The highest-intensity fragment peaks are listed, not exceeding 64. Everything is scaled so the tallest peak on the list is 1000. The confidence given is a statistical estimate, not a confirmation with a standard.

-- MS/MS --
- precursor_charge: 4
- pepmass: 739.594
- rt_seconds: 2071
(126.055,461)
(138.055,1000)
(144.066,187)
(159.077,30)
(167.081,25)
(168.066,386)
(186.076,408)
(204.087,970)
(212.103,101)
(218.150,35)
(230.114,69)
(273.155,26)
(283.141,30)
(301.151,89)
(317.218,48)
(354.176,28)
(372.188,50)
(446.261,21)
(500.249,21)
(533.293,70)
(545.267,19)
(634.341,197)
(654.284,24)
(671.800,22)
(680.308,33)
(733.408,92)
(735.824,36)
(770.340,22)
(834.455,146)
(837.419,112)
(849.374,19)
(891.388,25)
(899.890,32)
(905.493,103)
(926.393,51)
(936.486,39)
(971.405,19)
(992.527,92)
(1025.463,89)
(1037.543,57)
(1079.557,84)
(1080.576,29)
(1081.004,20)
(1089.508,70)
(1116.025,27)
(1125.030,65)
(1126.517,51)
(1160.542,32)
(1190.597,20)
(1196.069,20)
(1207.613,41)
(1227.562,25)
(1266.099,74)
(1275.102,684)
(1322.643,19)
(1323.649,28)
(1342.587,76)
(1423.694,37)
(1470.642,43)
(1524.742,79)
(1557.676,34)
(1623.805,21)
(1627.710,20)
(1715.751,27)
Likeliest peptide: ASAAASQDSHVTTDQSSATVTSEVAK + O-linked sugar of composition HexNAc2 (+406.159 Da) (site open) (90%)
Matched peaks: ox HexNAc fragment at 138.055; ox HexNAc fragment at 144.066; b2+ at 159.077; ox HexNAc-2H2O at 168.066; ox HexNAc-H2O at 186.076; ox HexNAc at 204.087; b3-H2O+ at 212.103; y2+ at 218.150; b3+ at 230.114; a4+ at 273.155; b4-H2O+ at 283.141; b4+ at 301.151; y3+ at 317.218; b5-H2O+ at 354.176; b5+ at 372.188; y4+ at 446.261; y5+ at 533.293; y6+ at 634.341; b14++ at 671.800; y7+ at 733.408; b15++ at 735.824; b16-H2O++ at 770.340; y8+ at 834.455; b18-H2O++ at 849.374; b19-H2O++ at 899.890; y9+ at 905.493; b10+ at 926.393; y10+ at 992.527; b11+ at 1025.463; y11+ at 1079.557; y21-NH3++ at 1081.004; y21++ at 1089.508; y22-H2O++ at 1116.025; y22++ at 1125.030; b12+ at 1126.517; y23++ at 1160.542; y12-NH3+ at 1190.597; y24++ at 1196.069; y12+ at 1207.613; b13+ at 1227.562; Y0++ at 1275.102; y13+ at 1322.643; y13+ iso1 at 1323.649; b14+ at 1342.587; y14+ at 1423.694; b15+ at 1470.642; y15+ at 1524.742; b16+ at 1557.676; y16+ at 1623.805; b18+ at 1715.751

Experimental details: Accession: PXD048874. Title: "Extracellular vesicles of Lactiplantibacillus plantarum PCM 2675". Conditions of this sample: organism: Lactiplantibacillus plantarum; strain: PCM 2675; material: extracellular vesicles; medium: MRS agar. Cleavage enzyme: trypsin. Spectra were acquired on Q Exactive HF.